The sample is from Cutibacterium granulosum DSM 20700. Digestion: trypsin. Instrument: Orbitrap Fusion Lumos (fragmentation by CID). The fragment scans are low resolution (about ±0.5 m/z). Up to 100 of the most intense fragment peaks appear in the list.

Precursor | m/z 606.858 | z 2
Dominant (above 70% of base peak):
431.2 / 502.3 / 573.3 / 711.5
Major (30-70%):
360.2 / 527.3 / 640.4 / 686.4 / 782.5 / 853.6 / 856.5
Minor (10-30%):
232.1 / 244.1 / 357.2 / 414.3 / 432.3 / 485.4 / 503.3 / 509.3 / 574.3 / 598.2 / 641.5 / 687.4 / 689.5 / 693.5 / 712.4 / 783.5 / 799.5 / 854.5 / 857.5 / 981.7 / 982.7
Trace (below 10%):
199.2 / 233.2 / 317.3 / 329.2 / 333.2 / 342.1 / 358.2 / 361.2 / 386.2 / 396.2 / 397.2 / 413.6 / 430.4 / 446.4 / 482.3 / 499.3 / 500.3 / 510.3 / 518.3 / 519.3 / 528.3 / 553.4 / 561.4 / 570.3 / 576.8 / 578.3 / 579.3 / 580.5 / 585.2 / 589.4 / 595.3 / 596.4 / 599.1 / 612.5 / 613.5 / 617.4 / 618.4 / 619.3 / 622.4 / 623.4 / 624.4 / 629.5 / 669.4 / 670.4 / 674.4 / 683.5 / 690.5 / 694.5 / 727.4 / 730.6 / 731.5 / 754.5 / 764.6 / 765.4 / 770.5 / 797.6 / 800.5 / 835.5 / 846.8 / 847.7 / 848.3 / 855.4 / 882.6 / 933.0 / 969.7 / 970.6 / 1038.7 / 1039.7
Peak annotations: 232.1 [y2+ +GR]; 360.2 [y3+ +Q]; 431.2 [y4+ +A]; 502.3 [y5+ +A]; 573.3 [y6+ +A]; 686.4 [y7+ +L]; 799.5 [y8+ +L]; 856.5 [y9+ +G]; 969.7 [y10+ +I]; 485.4 [y10++]; 244.1 [b3+ +SGV]; 357.2 [b4+ +I]; 414.3 [b5+ +G]; 527.3 [b6+ +L]; 640.4 [b7+ +L]; 711.5 [b8+ +A]; 782.5 [b9+ +A]; 853.6 [b10+ +A]; 981.7 [b11+ +Q]; 1038.7 [b12+ +G]; 669.4 [y7-NH3+]; 396.2 [b5-H2O+]; 509.3 [b6-H2O+]; 622.4 [b7-H2O+]; 693.5 [b8-H2O+]; 764.6 [b9-H2O+]; 835.5 [b10-H2O+]; 329.2 [a4+]; 386.2 [a5+]; 612.5 [a7+]; 683.5 [a8+]; 358.2 [b4+ isotope]; 361.2 [y3+ isotope]; 397.2 [b5-H2O+ isotope]; 432.3 [y4+ isotope]; 503.3 [y5+ isotope]; 510.3 [b6-H2O+ isotope]; 528.3 [b6+ isotope]; 574.3 [y6+ isotope]; 623.4 [b7-H2O+ isotope]; 641.5 [b7+ isotope]; 670.4 [y7-NH3+ isotope]; 687.4 [y7+ isotope]; 694.5 [b8-H2O+ isotope]; 712.4 [b8+ isotope]; 765.4 [b9-H2O+ isotope]; 783.5 [b9+ isotope]; 800.5 [y8+ isotope]; 854.5 [b10+ isotope]; 857.5 [y9+ isotope]; 970.6 [y10+ isotope]; 982.7 [b11+ isotope]; 1039.7 [b12+ isotope]
Peptide matches: {"SGVIGLLAAAQGR": 0.99}
Chemical formula: C52H93N17O16; Share of listed intensity explained: 87%; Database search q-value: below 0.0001; Protein: CRISPR-associated protein Cas5 (L860_05620, A0A9X5LQK1); Position in protein: 33-45; Observed mass: 1211.701 Da